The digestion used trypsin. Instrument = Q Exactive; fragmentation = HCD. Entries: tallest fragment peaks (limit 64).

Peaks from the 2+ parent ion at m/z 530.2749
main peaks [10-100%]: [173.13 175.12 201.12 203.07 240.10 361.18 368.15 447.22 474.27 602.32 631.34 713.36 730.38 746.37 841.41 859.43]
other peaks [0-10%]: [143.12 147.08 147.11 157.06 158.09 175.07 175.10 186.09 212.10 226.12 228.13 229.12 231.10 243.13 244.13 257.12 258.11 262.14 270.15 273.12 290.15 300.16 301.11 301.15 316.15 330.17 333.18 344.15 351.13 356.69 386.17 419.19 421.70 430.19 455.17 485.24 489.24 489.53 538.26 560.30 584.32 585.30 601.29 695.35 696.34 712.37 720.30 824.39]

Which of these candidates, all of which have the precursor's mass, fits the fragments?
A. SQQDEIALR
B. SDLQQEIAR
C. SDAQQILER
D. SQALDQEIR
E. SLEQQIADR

E fits best. Count of matched b and y ions: 2 for A, 3 for B, 2 for C, 1 for D and 9 for E.

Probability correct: 0.99
What each peak is:
173.13 → a2
859.43 → y7
361.18 → y3
730.38 → y6
201.12 → b2
175.12 → y1
474.27 → y4
602.32 → y5
240.10 → internal EQ-H2O
713.36 → y6-NH3
368.15 → internal EQQ-H2O
841.41 → y7-H2O
290.15 → y2
585.30 → y5-NH3
258.11 → internal EQ
330.17 → b3
712.37 → y6-H2O
356.69 → y6-H2O++
243.13 → internal LE
386.17 → internal EQQ
273.12 → y2-NH3
257.12 → internal QQ
158.09 → y1-NH3
584.32 → y5-H2O
300.16 → internal IAD
421.70 → y7-NH3++